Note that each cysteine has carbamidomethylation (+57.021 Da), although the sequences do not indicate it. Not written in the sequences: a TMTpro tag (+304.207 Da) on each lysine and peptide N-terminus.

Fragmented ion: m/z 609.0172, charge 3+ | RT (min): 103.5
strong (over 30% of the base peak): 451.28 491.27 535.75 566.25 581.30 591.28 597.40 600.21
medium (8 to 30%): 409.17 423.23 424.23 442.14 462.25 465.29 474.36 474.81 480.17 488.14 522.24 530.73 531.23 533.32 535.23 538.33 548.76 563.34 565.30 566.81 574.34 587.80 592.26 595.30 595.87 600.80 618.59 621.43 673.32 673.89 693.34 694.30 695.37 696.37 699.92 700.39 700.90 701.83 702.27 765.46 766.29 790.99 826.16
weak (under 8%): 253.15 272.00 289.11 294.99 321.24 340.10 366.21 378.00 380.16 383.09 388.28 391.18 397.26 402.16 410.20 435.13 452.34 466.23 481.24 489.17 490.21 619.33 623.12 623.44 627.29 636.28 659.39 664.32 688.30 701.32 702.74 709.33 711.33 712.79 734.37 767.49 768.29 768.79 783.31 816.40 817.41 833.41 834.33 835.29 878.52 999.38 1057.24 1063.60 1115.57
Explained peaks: {"y3 +YAR": 409.17, "y4 +A": 480.17, "y5 +T": 581.30, "y7 +AL": 765.46, "y8 +L": 878.52, "y13^2": 696.37, "b7^2": 531.23, "b8^2 +A": 566.25, "b10^2 +LT": 673.32, "b13^2 +AYA": 826.16, "y3-H2O": 391.18, "y4-H2O": 462.25, "y5-H2O": 563.34, "b5-H2O": 816.40, "b11-H2O^2": 699.92, "y3 isotope": 410.20, "y4 isotope": 481.24}
Proposed peptide: EIGETILALTAYAR
Chance of being right: 0.90
Could also be: none in contention
PTMs: only the fixed ones
Elemental formula: C76[13C]7H138N18[15N]2O25
Monoisotopic mass: 1824.0318 Da
Bonds covered: 8 of 13
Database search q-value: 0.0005
Protein: Glycine dehydrogenase [decarboxylating] (Glycine cleavage system P1 protein) (KY5_7851, A0A291QMD8)
Location: 368-381
Protein's organism: Streptomyces formicae
Measured neutral mass: 1824.030 Da
Order not shown by the fragments: I2-I6, Y12-A13

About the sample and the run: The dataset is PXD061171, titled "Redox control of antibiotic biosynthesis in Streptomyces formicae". Sample: Streptomyces formicae. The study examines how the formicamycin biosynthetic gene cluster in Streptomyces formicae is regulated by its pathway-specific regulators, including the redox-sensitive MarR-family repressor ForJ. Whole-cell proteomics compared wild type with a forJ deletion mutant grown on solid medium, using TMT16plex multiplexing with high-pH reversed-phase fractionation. Digestion was done with trypsin. Acquisition: CID on Orbitrap Eclipse. Fragment m/z values are accurate only to about 0.5.